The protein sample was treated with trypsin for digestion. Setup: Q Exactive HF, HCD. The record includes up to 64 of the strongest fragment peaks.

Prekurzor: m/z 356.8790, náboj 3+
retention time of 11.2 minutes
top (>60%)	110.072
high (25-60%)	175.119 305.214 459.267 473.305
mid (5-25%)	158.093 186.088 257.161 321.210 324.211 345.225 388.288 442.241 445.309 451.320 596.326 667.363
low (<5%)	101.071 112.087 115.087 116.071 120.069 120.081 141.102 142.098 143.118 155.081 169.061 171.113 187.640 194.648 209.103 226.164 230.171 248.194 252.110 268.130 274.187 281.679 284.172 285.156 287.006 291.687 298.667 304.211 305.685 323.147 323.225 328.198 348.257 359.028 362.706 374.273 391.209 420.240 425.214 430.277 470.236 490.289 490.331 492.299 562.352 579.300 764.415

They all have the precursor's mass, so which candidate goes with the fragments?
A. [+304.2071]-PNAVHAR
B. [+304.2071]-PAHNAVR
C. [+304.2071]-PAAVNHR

Answer B: [+304.2071]-PAHNAVR. b and y ion matches: 2 for A, 10 for B and 5 for C.

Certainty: almost certain
Identified fragments: 175.119 = y1, 274.187 = y2, 345.225 = y3, 459.267 = y4, 596.326 = y5, 298.667 = y5^2, 667.363 = y6, 473.305 = b2, 305.685 = b3^2, 362.706 = b4^2, 158.093 = y1-NH3, 257.161 = y2-NH3, 328.198 = y3-NH3, 442.241 = y4-NH3, 579.300 = y5-NH3, 374.273 = a1, 445.309 = a2, 143.118 = AV-CO internal, 171.113 = AV internal, 186.088 = NA internal, 209.103 = AH internal, 252.110 = HN internal, 285.156 = NAV internal, 323.147 = AHN internal, 110.072 = imm H, 112.087 = imm R-NH3, 305.214 = intact tag